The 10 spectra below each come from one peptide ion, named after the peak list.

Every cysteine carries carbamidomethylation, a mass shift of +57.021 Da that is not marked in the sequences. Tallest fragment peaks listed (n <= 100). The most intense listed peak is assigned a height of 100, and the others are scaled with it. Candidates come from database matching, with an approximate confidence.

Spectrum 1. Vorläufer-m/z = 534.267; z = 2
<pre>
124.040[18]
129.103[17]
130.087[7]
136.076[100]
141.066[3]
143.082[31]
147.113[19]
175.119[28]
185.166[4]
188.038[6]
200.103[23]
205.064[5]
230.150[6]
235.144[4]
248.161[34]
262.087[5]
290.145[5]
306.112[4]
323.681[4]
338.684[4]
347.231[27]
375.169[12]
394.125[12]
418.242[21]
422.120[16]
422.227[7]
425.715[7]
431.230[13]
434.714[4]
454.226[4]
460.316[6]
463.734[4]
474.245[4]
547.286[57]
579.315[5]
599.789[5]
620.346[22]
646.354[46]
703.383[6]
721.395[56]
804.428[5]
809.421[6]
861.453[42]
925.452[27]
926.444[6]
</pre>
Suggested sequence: AAGM(ox)TCIVTK 99%
Order taken from the database: none
Marked peaks: 147.11 -> y1+ | 248.16 -> y2+ | 347.23 -> y3+ | 460.32 -> y4+ | 620.35 -> y5+ | 721.40 -> y6+ | 434.71 -> y7++ | 925.45 -> y8+ | 143.08 -> b2+ | 200.10 -> b3+ | 129.10 -> y1-H2O+ | 130.09 -> y1-NH3+ | 230.15 -> y2-H2O+ | 703.38 -> y6-H2O+ | 804.43 -> y7-CH4SO+ | 425.72 -> y7-H2O++ | 861.45 -> y8-CH4SO+ | 454.23 -> y8-H2O++ | 306.11 -> int. GM(ox)T | 375.17 -> int. TCI

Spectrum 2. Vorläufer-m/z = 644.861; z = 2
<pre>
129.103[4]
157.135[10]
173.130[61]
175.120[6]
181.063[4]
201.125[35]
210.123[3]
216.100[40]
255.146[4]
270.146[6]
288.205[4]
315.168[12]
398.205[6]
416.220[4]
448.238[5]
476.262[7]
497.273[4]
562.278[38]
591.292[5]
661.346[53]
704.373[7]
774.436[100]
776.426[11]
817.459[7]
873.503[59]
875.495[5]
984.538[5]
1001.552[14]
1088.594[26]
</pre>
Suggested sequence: SLSQVLVNCLR 99%
Order taken from the database: S1-L2
Marked peaks: 175.12 -> y1+ | 288.21 -> y2+ | 448.24 -> y3+ | 562.28 -> y4+ | 661.35 -> y5+ | 774.44 -> y6+ | 873.50 -> y7+ | 1001.55 -> y8+ | 1088.59 -> y9+ | 201.13 -> b2+ | 416.22 -> b4+ | 984.54 -> y8-NH3+ | 270.15 -> b3-H2O+ | 398.21 -> b4-H2O+ | 497.27 -> b5-H2O+ | 173.13 -> a2+ | 216.10 -> int. SQ | 315.17 -> int. SQV

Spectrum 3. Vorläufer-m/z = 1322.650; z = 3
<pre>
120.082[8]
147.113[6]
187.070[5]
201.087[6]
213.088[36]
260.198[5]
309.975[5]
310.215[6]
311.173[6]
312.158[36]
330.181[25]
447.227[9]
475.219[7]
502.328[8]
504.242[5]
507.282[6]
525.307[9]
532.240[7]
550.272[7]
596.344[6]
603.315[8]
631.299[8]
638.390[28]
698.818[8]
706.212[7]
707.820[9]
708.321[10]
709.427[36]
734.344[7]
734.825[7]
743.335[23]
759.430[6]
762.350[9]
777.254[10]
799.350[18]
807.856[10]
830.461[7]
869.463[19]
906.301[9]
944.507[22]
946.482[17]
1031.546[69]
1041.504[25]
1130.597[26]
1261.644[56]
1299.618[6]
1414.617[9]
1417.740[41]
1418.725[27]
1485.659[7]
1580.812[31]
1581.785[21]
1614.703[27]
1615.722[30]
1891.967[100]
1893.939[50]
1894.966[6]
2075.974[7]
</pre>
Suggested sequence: LPVNTLACGDSGNDAELFSIPDVYGVMVSNAQEELLK 98%
Order taken from the database: L1-V3, N4-T5, G9-D10, S11-N13, L17-I20, P21-V23, G25-V26, Q32-E33, E34-L35
Marked peaks: 147.11 -> y1+ | 260.20 -> y2+ | 502.33 -> y4+ | 759.43 -> y6+ | 830.46 -> y7+ | 944.51 -> y8+ | 1031.55 -> y9+ | 1130.60 -> y10+ | 1261.64 -> y11+ | 1417.74 -> y13+ | 1580.81 -> y14+ | 1891.97 -> y17+ | 946.48 -> y17++ | 310.22 -> b3+ | 525.31 -> b5+ | 638.39 -> b6+ | 709.43 -> b7+ | 869.46 -> b8+ | 1041.50 -> b10+ | 1299.62 -> b13+ | 1414.62 -> b14+ | 1485.66 -> b15+ | 1614.70 -> b16+ | 201.09 -> int. AE | 213.09 -> int. PD | 311.17 -> int. PVN | 312.16 -> int. PDV | 475.22 -> int. PDVY | 532.24 -> int. PDVYG | 596.34 -> int. PVNTLA | 120.08 -> imm. F

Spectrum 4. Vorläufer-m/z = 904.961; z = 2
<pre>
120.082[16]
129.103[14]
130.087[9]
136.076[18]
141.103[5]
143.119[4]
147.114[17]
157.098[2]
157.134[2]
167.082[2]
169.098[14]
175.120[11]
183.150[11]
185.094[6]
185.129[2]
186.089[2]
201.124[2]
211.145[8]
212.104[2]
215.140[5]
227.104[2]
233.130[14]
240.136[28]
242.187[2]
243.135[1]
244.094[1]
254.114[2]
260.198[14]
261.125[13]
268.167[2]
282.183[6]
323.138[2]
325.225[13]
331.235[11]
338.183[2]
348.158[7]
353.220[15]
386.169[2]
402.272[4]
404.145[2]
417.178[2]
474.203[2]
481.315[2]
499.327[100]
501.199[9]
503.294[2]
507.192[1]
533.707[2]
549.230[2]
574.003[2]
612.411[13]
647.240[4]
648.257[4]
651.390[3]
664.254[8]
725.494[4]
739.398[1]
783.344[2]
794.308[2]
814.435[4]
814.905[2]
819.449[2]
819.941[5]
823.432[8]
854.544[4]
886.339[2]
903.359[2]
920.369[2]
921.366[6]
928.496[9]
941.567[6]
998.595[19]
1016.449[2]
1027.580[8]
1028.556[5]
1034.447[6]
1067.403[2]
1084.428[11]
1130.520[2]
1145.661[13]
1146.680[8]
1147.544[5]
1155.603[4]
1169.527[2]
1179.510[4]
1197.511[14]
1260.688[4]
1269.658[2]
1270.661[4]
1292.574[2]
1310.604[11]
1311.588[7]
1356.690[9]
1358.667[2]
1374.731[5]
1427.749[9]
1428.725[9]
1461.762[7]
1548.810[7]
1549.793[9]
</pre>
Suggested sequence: YPSSNDFGSEIIPAAIK 99%
Order taken from the database: none
Marked peaks: 147.11 -> y1+ | 260.20 -> y2+ | 331.24 -> y3+ | 402.27 -> y4+ | 499.33 -> y5+ | 612.41 -> y6+ | 725.49 -> y7+ | 854.54 -> y8+ | 941.57 -> y9+ | 998.60 -> y10+ | 1145.66 -> y11+ | 1260.69 -> y12+ | 1374.73 -> y13+ | 1461.76 -> y14+ | 1548.81 -> y15+ | 823.43 -> y16++ | 261.13 -> b2+ | 348.16 -> b3+ | 549.23 -> b5+ | 664.25 -> b6+ | 1084.43 -> b10+ | 1197.51 -> b11+ | 1310.60 -> b12+ | 129.10 -> y1-H2O+ | 130.09 -> y1-NH3+ | 242.19 -> y2-H2O+ | 814.91 -> y16-NH3++ | 417.18 -> b4-H2O+ | 647.24 -> b6-NH3+ | 794.31 -> b7-NH3+ | 1067.40 -> b10-NH3+ | 1179.51 -> b11-H2O+ | 1292.57 -> b12-H2O+ | 233.13 -> a2+ | 141.10 -> int. PA-CO | 157.10 -> int. PS-CO | 157.13 -> int. AI-CO | 167.08 -> int. PS-H2O | 169.10 -> int. PA | 183.15 -> int. IP-CO | 185.09 -> int. PS | 185.13 -> int. AI | 211.15 -> int. IP | 215.14 -> int. EI-CO | 240.14 -> int. PAA | 243.14 -> int. EI | 282.18 -> int. IPA | 353.22 -> int. IPAA | 386.17 -> int. PSSN | 404.15 -> int. SSND | 501.20 -> int. PSSND | 120.08 -> imm. F | 136.08 -> imm. Y

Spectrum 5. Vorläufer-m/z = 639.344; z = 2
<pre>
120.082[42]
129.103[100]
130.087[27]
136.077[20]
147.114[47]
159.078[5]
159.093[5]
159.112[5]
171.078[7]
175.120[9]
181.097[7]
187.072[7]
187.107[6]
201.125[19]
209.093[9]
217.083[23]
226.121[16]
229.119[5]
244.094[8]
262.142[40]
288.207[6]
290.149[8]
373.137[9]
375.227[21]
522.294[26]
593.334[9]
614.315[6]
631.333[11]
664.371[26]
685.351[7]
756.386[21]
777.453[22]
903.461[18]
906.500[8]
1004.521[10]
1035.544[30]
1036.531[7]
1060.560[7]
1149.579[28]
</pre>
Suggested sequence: KNEEIAAFLDK 99%
Order taken from the database: none
Marked peaks: 147.11 -> y1+ | 262.14 -> y2+ | 375.23 -> y3+ | 522.29 -> y4+ | 593.33 -> y5+ | 664.37 -> y6+ | 777.45 -> y7+ | 906.50 -> y8+ | 1035.54 -> y9+ | 1149.58 -> y10+ | 614.32 -> b5+ | 685.35 -> b6+ | 756.39 -> b7+ | 903.46 -> b8+ | 129.10 -> y1-H2O+ | 130.09 -> y1-NH3+ | 226.12 -> b2-NH3+ | 201.13 -> int. LD-CO | 229.12 -> int. LD | 244.09 -> int. NE | 290.15 -> int. AAF | 373.14 -> int. NEE | 120.08 -> imm. F

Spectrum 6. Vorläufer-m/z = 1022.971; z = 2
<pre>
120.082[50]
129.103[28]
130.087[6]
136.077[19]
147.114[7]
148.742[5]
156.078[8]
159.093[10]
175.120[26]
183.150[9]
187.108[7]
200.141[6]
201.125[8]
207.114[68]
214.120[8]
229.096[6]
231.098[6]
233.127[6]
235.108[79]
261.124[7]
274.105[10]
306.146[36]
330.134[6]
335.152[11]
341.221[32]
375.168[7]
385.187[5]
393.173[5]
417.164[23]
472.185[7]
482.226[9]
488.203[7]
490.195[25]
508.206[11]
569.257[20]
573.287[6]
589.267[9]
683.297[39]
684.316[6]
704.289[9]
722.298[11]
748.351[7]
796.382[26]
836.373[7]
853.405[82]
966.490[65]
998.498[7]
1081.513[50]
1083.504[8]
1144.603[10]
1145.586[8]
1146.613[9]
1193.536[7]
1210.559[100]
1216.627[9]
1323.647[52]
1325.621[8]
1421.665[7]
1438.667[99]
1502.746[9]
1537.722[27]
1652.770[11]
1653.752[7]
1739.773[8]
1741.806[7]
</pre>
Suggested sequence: SFASDVDIEDLGLNSFCR 99%
Order taken from the database: S1-F2
Marked peaks: 175.12 -> y1+ | 335.15 -> y2+ | 482.23 -> y3+ | 569.26 -> y4+ | 683.30 -> y5+ | 796.38 -> y6+ | 853.41 -> y7+ | 966.49 -> y8+ | 1081.51 -> y9+ | 1210.56 -> y10+ | 1323.65 -> y11+ | 1438.67 -> y12+ | 1537.72 -> y13+ | 1652.77 -> y14+ | 235.11 -> b2+ | 306.15 -> b3+ | 393.17 -> b4+ | 508.21 -> b5+ | 722.30 -> b7+ | 836.37 -> y7-NH3+ | 1193.54 -> y10-NH3+ | 375.17 -> b4-H2O+ | 490.20 -> b5-H2O+ | 589.27 -> b6-H2O+ | 704.29 -> b7-H2O+ | 207.11 -> a2+ | 274.11 -> int. ASD | 330.13 -> int. DVD | 417.16 -> int. SDVD | 120.08 -> imm. F

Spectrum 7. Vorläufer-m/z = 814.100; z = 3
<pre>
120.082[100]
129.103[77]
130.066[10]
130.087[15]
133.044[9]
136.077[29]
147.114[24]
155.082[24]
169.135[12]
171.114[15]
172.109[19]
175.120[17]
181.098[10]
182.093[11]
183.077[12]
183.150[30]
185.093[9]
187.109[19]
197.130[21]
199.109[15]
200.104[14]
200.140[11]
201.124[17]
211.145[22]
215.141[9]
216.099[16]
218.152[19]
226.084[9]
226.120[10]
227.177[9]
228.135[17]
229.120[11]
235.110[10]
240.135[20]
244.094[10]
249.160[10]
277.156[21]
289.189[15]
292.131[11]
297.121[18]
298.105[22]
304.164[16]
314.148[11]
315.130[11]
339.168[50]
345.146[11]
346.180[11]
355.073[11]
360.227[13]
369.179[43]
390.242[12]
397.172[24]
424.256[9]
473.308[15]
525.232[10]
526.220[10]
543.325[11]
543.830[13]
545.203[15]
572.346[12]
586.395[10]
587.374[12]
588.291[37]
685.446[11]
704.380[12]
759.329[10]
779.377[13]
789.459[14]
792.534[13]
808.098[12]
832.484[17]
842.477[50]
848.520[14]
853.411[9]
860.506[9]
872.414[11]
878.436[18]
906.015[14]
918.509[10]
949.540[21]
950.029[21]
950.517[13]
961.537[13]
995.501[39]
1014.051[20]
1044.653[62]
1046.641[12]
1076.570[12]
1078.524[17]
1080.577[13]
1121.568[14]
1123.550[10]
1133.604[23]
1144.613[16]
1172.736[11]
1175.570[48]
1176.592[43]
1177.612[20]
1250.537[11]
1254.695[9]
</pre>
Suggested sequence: QADVESFFSQEKPVYVILAAAK 99%
Order taken from the database: Q1-A2, F8-E11, P13-V14, Y15-V16
Marked peaks: 147.11 -> y1+ | 218.15 -> y2+ | 289.19 -> y3+ | 360.23 -> y4+ | 473.31 -> y5+ | 586.40 -> y6+ | 848.52 -> y8+ | 1044.65 -> y10+ | 1172.74 -> y11+ | 832.48 -> y15++ | 906.02 -> y16++ | 949.54 -> y17++ | 1014.05 -> y18++ | 200.10 -> b2+ | 315.13 -> b3+ | 1076.57 -> b19++ | 129.10 -> y1-H2O+ | 130.09 -> y1-NH3+ | 200.14 -> y2-H2O+ | 201.12 -> y2-NH3+ | 182.09 -> b2-H2O+ | 183.08 -> b2-NH3+ | 297.12 -> b3-H2O+ | 298.11 -> b3-NH3+ | 397.17 -> b4-NH3+ | 525.23 -> b5-H2O+ | 526.22 -> b5-NH3+ | 759.33 -> b7-H2O+ | 1250.54 -> b11-H2O+ | 172.11 -> a2+ | 808.10 -> prec-H2O+++ | 572.35 -> int. PVYVI | 120.08 -> imm. F | 136.08 -> imm. Y

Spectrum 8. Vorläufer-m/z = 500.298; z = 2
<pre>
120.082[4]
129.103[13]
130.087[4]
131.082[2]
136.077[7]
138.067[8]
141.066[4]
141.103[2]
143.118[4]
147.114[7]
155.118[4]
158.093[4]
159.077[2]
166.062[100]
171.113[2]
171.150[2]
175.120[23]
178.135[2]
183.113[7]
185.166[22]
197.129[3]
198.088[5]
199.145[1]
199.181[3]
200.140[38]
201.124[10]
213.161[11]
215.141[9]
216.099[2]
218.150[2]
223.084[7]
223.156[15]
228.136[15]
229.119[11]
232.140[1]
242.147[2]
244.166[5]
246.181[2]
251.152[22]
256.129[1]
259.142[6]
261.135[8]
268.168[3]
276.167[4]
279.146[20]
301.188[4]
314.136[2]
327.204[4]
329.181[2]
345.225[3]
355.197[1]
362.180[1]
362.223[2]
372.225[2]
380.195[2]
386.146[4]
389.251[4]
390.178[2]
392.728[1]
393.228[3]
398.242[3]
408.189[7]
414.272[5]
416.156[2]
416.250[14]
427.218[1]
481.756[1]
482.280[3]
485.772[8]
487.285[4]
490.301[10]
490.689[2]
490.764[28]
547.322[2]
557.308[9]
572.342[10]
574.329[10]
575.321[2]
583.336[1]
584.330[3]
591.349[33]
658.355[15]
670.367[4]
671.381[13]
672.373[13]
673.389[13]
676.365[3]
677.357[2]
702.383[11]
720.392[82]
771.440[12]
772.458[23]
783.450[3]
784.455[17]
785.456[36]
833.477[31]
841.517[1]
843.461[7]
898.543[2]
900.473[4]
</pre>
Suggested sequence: NIVVSAPTAK 99%
Order taken from the database: N1-I2, P7-T8
Marked peaks: 147.11 -> y1+ | 218.15 -> y2+ | 416.25 -> y4+ | 487.29 -> y5+ | 574.33 -> y6+ | 673.39 -> y7+ | 772.46 -> y8+ | 228.14 -> b2+ | 327.20 -> b3+ | 584.33 -> b6+ | 129.10 -> y1-H2O+ | 130.09 -> y1-NH3+ | 201.12 -> y2-NH3+ | 301.19 -> y3-H2O+ | 398.24 -> y4-H2O+ | 279.15 -> y6-NH3++ | 200.14 -> a2+

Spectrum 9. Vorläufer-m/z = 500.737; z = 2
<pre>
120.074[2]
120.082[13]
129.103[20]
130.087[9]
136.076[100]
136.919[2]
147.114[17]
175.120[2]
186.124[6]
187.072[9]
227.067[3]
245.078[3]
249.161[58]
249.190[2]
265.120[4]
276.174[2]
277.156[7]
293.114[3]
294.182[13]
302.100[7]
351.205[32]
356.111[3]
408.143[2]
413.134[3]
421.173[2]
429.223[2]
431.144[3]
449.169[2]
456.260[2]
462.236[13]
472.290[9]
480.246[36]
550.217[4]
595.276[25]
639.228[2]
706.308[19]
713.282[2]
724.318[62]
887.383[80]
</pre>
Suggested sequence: IYEDEGFK 99%
Order taken from the database: none
Marked peaks: 147.11 -> y1+ | 294.18 -> y2+ | 351.21 -> y3+ | 480.25 -> y4+ | 595.28 -> y5+ | 724.32 -> y6+ | 887.38 -> y7+ | 277.16 -> b2+ | 129.10 -> y1-H2O+ | 130.09 -> y1-NH3+ | 276.17 -> y2-H2O+ | 462.24 -> y4-H2O+ | 706.31 -> y6-H2O+ | 249.16 -> a2+ | 187.07 -> int. EG | 227.07 -> int. ED-H2O | 245.08 -> int. ED | 265.12 -> int. YE-CO | 293.11 -> int. YE | 302.10 -> int. DEG | 408.14 -> int. YED | 431.14 -> int. EDEG | 449.17 -> int. DEGF | 120.08 -> imm. F | 136.08 -> imm. Y

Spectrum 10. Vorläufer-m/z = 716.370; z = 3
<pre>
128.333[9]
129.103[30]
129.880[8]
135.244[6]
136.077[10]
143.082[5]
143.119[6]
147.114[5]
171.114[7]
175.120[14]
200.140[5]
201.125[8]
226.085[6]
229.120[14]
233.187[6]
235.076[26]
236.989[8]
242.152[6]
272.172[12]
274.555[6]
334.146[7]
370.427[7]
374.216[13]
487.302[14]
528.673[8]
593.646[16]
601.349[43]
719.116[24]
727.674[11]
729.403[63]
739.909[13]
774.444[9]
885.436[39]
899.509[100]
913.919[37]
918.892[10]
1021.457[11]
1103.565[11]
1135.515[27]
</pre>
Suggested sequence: YKVDGGSNAENLGLQNIQAR 90%
Order taken from the database: Y1-E10, G13-L14, Q18-A19
Marked peaks: 175.12 -> y1+ | 374.22 -> y3+ | 487.30 -> y4+ | 601.35 -> y5+ | 729.40 -> y6+ | 899.51 -> y8+ | 1021.46 -> b10+ | 1135.52 -> b11+ | 143.12 -> int. LG-CO | 171.11 -> int. LG | 242.15 -> int. LQ | 136.08 -> imm. Y

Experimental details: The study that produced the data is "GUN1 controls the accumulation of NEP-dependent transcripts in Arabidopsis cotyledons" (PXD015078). Organism: Arabidopsis thaliana. Digestion of the proteins employed trypsin. Spectrometer: Q Exactive.